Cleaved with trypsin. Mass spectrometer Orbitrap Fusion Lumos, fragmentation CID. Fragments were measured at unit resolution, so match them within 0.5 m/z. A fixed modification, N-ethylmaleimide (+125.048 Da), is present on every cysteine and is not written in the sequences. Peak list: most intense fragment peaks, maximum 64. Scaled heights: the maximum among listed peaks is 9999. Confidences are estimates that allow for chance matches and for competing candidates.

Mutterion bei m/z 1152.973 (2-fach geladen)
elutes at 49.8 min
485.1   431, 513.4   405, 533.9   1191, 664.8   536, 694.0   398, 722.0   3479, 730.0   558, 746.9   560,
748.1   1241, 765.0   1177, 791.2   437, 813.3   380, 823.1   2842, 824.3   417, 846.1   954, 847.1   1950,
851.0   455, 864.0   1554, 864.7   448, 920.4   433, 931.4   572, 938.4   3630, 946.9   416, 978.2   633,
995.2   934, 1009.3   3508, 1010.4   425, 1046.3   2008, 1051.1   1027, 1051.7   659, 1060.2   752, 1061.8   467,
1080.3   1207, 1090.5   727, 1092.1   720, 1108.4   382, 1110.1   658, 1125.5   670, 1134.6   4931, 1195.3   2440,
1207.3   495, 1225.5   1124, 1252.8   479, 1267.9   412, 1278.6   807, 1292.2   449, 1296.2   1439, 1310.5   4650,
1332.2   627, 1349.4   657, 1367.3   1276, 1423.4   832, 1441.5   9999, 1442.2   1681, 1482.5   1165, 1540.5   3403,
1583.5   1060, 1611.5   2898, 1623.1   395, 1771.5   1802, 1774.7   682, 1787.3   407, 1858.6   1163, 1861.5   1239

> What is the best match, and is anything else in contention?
{"NAEESYAVMDDAADTGMSGGSAR": "high, 99%"}

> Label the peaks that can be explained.
y6 533.9, b6 694.0, y8 722.0, b7-H2O 746.9, b7-NH3 748.1, b7 765.0, y9 823.1, y9+i 824.3, b8-H2O 846.1, b8-NH3 847.1, b8 864.0, y10-H2O 920.4, y19²⁺ 931.4, y10 938.4, b9-NH3 978.2, b9 995.2, y11 1009.3, y11+i 1010.4, y21²⁺ 1060.2, y12 1080.3, b10-H2O 1092.1, b10 1110.1, y13 1195.3, b11-H2O 1207.3, b11 1225.5, y14-H2O 1292.2, b12 1296.2, y14 1310.5, b13-H2O 1349.4, b13 1367.3, y15-H2O 1423.4, y15 1441.5, b14 1482.5, y16 1540.5, b15 1583.5, y17 1611.5, b17 1771.5, y18 1774.7, b18 1858.6, y19 1861.5

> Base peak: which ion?
Ion: y15. m/z: 1441.5. Corresponds to the last 15 residues (MDDAADTGMSGGSAR), charge 1+.

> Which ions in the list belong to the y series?
y6, y8, y9, y10, y11, y12, y13, y14, y15, y16, y17, y18, y19 and y21.